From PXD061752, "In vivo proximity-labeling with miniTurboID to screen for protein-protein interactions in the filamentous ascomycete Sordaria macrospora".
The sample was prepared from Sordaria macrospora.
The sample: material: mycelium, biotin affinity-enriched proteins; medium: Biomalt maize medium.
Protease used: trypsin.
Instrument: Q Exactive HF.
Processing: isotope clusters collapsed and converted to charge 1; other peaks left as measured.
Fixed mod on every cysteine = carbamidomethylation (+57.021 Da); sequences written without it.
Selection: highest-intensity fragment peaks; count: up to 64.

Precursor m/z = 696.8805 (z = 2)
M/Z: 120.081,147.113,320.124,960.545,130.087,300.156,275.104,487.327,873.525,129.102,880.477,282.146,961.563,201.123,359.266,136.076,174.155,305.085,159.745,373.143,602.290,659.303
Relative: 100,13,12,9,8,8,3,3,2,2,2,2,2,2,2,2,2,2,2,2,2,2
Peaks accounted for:
ion	m/z
imm(F)	120.08
y1-H2O	129.10
y1-NH3	130.09
y1	147.11
LS internal	201.12
b3	320.12
y3	359.27
y4	487.33
y7	873.53
y8	960.55
Sequences that fit:
* DGFLSCLLQLVK, confident
Chemical formula: C63H105N15O18S
Intensity explained: 84%
Cleavages seen: 6 of 11